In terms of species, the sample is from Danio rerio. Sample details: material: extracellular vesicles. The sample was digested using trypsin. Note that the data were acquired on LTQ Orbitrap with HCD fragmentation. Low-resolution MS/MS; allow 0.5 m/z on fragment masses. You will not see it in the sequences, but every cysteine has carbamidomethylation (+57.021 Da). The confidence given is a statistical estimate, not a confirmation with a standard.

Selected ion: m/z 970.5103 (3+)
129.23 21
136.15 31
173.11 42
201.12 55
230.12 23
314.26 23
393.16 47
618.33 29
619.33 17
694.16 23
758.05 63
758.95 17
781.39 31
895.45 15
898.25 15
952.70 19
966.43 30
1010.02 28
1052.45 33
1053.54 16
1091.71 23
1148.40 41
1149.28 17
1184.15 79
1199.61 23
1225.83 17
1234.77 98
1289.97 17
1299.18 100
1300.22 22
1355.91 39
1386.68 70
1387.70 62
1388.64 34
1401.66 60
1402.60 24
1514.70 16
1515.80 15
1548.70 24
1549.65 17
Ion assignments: 618.33 = y6, 1386.68 = y14, 694.16 = y14 2+, 1514.70 = y15 +K, 758.05 = y15 2+, 952.70 = y18 2+ +YII, 1010.02 = y19 2+ +N, 1148.40 = y21 2+ +NY, 201.12 = b2 +SL, 314.26 = b3 +I, 129.23 = y1-H2O, 173.11 = a2, 136.15 = imm. Y, 1387.70 = y14 M+1, 1515.80 = y15 M+1
Ranking:
1. SLIETANYNYIIKPSDS[Formyl]GALIAEATVK | very low
2. SLIETANYNYIIKPS[Formyl]DSGALIAEATVK | very low
These differ only in where the modification sits.
Neutral mass: 2908.509 Da